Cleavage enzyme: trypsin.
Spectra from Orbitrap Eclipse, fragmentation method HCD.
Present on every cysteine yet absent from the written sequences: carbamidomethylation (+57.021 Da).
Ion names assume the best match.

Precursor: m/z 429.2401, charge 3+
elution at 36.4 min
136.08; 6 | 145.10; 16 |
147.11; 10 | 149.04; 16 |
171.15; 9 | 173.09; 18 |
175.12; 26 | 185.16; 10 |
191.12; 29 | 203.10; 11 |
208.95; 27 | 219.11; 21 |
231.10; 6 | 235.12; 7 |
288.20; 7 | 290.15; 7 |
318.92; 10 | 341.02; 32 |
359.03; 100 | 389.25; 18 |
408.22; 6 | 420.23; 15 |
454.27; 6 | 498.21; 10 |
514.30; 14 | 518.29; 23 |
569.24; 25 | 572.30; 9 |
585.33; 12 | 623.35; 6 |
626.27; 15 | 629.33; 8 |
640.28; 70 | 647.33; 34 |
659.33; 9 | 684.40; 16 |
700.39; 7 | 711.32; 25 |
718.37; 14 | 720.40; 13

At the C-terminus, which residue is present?
Arginine, written R.

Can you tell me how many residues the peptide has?
Peptide length = 11 residues.

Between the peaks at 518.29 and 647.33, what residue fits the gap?
With a residue mass of 129.04, glutamate (E) matches the gap of 129.04.

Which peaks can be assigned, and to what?
175.12: y1
288.20: y2
389.25: y3
518.29: y4
647.33: y5
718.37: y6
408.22: y7^2
629.33: y5-H2O
454.27: b4-NH3

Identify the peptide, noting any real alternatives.
QKLTPAEETLR (99%)
Likely also present: FAAAYCR, charge 2, m/z 429.70; its peaks: b2 219.11, b3 290.15, y3 498.21, y5 640.28, y6 711.32